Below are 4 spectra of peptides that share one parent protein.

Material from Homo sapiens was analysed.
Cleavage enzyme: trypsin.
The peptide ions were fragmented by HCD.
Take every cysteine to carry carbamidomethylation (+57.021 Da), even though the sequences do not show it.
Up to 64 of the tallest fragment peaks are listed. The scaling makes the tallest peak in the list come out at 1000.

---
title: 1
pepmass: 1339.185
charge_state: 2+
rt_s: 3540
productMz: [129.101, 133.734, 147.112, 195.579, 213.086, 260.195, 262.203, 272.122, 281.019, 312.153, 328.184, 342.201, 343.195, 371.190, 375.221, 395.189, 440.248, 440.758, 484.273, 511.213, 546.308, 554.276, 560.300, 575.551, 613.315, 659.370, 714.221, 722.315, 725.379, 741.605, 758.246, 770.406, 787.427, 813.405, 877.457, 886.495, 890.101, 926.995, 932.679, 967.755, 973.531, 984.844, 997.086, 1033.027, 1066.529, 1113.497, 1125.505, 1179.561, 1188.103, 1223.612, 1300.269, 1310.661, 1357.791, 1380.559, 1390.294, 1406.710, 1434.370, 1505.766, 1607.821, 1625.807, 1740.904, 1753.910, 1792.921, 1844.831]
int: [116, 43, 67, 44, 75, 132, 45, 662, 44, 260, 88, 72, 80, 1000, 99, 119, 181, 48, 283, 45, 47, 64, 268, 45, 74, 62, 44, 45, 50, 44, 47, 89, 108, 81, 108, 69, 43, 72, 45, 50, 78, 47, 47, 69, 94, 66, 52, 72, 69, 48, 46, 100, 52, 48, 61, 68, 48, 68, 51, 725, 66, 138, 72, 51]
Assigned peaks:
147.112: y1
260.195: y2
375.221: y3
560.300: y5
659.370: y6
787.427: y7
886.495: y8
973.531: y9
1223.612: y11
1310.661: y12
1625.807: y15
813.405: y15 2+
1753.910: y16
877.457: y16 2+
926.995: y17 2+
1033.027: y19 2+
272.122: b2
371.190: b3
484.273: b4
613.315: b5
129.101: y1-H2O
770.406: y7-NH3
343.195: a3
213.086: PD internal
312.153: PDV internal
342.201: VIE internal
440.248: PDVK internal
What it could be:
#1 [+43.0058]-DLVIEPDVKPAFSSYSVQVGQDLK (confidence 0.99)

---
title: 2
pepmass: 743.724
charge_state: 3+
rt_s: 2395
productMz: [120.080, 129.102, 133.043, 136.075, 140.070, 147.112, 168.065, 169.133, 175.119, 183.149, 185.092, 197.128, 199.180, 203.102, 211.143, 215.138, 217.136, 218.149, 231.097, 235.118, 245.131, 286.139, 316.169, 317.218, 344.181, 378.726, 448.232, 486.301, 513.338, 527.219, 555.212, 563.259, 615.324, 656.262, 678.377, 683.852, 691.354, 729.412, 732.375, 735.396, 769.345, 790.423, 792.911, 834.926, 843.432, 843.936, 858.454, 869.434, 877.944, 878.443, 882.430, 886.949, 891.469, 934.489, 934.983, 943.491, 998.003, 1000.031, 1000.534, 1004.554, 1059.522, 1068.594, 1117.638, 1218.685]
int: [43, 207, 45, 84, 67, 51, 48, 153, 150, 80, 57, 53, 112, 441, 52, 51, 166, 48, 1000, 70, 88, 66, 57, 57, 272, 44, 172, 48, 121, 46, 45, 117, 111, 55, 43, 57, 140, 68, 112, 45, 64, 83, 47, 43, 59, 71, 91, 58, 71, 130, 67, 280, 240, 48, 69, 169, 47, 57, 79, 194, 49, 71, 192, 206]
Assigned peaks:
175.119: y1
448.232: y3
563.259: y4
691.354: y5
790.423: y6
891.469: y7
1004.554: y8
1117.638: y9
1218.685: y10
678.377: y11 2+
735.396: y12 2+
792.911: y13 2+
843.432: y14 2+
886.949: y15 2+
943.491: y16 2+
1000.031: y17 2+
231.097: b2
344.181: b3
834.926: y14-NH3 2+
877.944: y15-H2O 2+
878.443: y15-NH3 2+
934.489: y16-H2O 2+
934.983: y16-NH3 2+
203.102: a2
197.128: TL-H2O internal
215.138: TL internal
133.043: Imm-C(cam)
843.936: y14 2+ isotope
1000.534: y17 2+ isotope
What it could be:
#1 TEIISTDNHTLLTVKDCIR (confidence 0.99)

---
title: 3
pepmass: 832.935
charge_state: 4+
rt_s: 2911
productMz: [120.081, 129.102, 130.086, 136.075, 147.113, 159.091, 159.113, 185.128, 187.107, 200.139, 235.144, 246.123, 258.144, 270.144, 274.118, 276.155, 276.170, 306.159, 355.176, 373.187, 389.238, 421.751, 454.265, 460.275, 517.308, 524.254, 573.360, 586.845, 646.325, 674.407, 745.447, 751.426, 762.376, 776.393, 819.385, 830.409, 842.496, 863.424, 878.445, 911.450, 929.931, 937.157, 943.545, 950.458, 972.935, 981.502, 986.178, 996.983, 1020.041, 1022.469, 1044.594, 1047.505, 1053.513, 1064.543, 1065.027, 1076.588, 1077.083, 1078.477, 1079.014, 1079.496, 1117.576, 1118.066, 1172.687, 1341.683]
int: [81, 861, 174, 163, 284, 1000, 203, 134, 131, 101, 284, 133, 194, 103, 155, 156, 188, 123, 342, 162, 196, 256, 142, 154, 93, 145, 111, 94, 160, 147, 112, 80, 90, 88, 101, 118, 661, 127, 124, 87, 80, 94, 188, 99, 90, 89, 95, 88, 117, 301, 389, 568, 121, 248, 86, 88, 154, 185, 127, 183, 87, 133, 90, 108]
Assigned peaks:
147.113: y1
276.155: y2
389.238: y3
460.275: y4
573.360: y5
674.407: y6
745.447: y7
842.496: y8
421.751: y8 2+
943.545: y9
1044.594: y10
1172.687: y11
586.845: y11 2+
1020.041: y18 2+
1076.588: y19 2+
937.157: y25 3+
986.178: y26 3+
187.107: b2
373.187: b3
1078.477: b9
1022.469: b17 2+
1079.014: b18 2+
762.376: b19 3+
129.102: y1-H2O
130.086: y1-NH3
258.144: y2-H2O
355.176: b3-H2O
159.113: a2
185.128: LA internal
246.123: SW-CO internal
270.144: TPA internal
274.118: SW internal
276.170: FK internal
454.265: PATLA internal
120.081: Imm-F
159.091: Imm-W
1077.083: y19 2+ isotope
What it could be:
#1 VSWFKDEADVLEDDRTHIKTTPATLALEK (confidence 0.99)

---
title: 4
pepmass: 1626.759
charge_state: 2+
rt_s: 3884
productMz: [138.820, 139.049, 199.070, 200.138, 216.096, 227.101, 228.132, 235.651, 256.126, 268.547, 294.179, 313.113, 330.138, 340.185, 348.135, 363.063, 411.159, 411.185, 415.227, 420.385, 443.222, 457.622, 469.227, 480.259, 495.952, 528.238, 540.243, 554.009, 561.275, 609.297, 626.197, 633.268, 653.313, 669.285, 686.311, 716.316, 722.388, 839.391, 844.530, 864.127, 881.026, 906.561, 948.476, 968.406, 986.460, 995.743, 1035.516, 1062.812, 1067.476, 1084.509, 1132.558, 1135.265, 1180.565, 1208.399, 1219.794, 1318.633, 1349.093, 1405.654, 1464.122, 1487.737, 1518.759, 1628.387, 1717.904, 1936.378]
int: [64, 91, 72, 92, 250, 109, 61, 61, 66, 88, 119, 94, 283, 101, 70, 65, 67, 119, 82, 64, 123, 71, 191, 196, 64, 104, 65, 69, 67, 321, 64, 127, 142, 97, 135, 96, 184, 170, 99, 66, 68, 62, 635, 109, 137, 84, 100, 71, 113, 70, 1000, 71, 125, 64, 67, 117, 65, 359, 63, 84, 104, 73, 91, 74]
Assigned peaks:
294.179: y2
480.259: y3
609.297: y4
722.388: y5
948.476: y7
1035.516: y8
1132.558: y9
1318.633: y11
1405.654: y12
1518.759: y13
216.096: b2
330.138: b3
443.222: b4
686.311: b6
1084.509: b10
199.070: b2-NH3
313.113: b3-NH3
540.243: b5-NH3
669.285: b6-NH3
968.406: b9-NH3
1067.476: b10-NH3
1180.565: b11-NH3
415.227: a4
200.138: NI-CO internal
227.101: EP internal
228.132: NI internal
340.185: PEI internal
411.185: EPSP internal
469.227: PEIE internal
653.313: PSPEIE internal
What it could be:
#1 SQNINEGQNVLFTCEISGEPSPEIEWFK (confidence 0.99)

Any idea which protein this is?
Titin (TTN, Q8WZ42).